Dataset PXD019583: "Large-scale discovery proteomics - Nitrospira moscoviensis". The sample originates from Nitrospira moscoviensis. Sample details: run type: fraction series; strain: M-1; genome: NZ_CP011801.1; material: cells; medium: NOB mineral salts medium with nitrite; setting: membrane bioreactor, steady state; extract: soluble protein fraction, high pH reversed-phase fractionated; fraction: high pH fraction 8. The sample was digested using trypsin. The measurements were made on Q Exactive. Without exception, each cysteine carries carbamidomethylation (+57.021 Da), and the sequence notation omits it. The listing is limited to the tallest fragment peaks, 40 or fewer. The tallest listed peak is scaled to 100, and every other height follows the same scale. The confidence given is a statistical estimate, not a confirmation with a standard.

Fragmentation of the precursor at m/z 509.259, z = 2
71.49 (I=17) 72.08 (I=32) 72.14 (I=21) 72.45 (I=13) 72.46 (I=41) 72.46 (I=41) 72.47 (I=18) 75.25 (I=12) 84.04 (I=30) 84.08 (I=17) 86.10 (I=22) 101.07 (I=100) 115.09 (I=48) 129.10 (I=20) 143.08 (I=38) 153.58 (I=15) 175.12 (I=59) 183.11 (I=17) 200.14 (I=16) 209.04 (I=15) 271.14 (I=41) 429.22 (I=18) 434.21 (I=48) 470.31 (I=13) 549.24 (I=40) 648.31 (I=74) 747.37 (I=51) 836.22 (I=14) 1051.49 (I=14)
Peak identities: y1 +R at 175.12, y3 +CV at 434.21, y4 +D at 549.24, y5 +V at 648.31, y6 +V at 747.37, b2 +AA at 143.08, b3 +Q at 271.14, y7-H2O++ at 429.22, a2 at 115.09, immonium V at 72.08, immonium Q-NH3 at 84.04, immonium Q at 101.07
Peptide candidates:
  AAQVVDCVR (prob. 99%)
Mods: only the fixed ones
Protein's organism: Nitrospira moscoviensis
Stretches of unproven order: C7-V8